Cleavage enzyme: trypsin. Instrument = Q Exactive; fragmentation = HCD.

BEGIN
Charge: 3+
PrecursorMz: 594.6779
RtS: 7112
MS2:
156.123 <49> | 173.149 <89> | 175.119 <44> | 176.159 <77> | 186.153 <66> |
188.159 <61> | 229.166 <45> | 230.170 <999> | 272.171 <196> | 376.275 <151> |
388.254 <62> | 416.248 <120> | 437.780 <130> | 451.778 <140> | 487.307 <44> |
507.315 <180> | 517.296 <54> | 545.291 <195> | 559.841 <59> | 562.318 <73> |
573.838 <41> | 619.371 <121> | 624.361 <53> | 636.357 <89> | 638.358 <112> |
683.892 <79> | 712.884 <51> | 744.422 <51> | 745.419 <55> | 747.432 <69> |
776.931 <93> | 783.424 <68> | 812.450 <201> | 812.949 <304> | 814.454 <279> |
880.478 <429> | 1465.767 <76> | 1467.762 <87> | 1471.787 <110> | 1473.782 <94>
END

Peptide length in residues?
It contains 8 residues.

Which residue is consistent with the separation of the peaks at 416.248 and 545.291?
Between the peaks lies a gap of 129.043, matching glutamate (E), for which the residue mass is 129.043.

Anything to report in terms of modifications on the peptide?
Reportable modification: yes; a TMT 6/10/11-plex tag on the N-terminus, a TMT 6/10/11-plex tag on K3 and a TMT 6/10/11-plex tag on K8.

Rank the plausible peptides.
1. [TMT6plex]-WEK[TMT6plex]PFEMK[TMT6plex] (prob. 99%)

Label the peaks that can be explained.
230.17: intact tag, 376.28: y1, 388.25: a1, 416.25: b1, 451.78: b3++, 507.32: y2, 517.30: a2, 545.29: b2, 573.84: b5++, 619.37: y6++, 636.36: y3, 638.36: b6++, 683.89: y7++, 783.42: y4, 880.48: y5

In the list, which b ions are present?
b1, b2, b3, b5 and b6.

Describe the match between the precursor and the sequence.
The deviation from the calculated m/z of 594.6791 is -2.0 ppm.

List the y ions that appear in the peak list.
y1, y2, y3, y4, y5, y6 and y7.

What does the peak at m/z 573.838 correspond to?
The peak at m/z 573.838 comes from b5++, that is, the first 5 residues (WEKPF), charge 2+.